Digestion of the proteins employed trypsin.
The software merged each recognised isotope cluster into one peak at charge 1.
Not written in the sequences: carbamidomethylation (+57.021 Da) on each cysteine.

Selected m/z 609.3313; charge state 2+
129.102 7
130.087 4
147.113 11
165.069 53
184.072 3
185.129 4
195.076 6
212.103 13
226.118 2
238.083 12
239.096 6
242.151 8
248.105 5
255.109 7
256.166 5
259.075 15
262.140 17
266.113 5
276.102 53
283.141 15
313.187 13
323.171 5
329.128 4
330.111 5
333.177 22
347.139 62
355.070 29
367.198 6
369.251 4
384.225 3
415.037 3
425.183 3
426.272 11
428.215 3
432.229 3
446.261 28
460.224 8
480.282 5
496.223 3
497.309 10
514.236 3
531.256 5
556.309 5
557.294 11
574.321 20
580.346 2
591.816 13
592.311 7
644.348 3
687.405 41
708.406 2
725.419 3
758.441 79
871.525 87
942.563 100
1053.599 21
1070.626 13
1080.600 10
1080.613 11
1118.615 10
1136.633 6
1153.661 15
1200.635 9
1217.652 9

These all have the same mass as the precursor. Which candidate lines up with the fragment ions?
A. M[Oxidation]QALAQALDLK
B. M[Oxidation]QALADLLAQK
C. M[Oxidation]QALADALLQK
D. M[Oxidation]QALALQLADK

M[Oxidation]QALALQLADK, choice D. Matches (b and y ions) = 10 for A, 10 for B, 10 for C and 15 for D.

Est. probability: 99%
Ion assignments: 147.113 (y1), 262.140 (y2), 333.177 (y3), 446.261 (y4), 574.321 (y5), 687.405 (y6), 758.441 (y7), 871.525 (y8), 942.563 (y9), 1070.626 (y10), 276.102 (b2), 347.139 (b3), 460.224 (b4), 531.256 (b5), 644.348 (b6), 129.102 (y1-H2O), 130.087 (y1-NH3), 556.309 (y5-H2O), 557.294 (y5-NH3), 1053.599 (y10-NH3), 212.103 (b2-CH4SO), 259.075 (b2-NH3), 283.141 (b3-CH4SO), 329.128 (b3-H2O), 330.111 (b3-NH3), 514.236 (b5-NH3), 580.346 (b6-CH4SO), 708.406 (b7-CH4SO), 248.105 (a2), 432.229 (a4), 1217.652 (parent), 185.129 (AL internal), 242.151 (LQ internal), 256.166 (ALA internal), 313.187 (QAL internal), 369.251 (ALAL internal), 384.225 (QALA internal), 426.272 (LALQ internal), 428.215 (QLAD internal)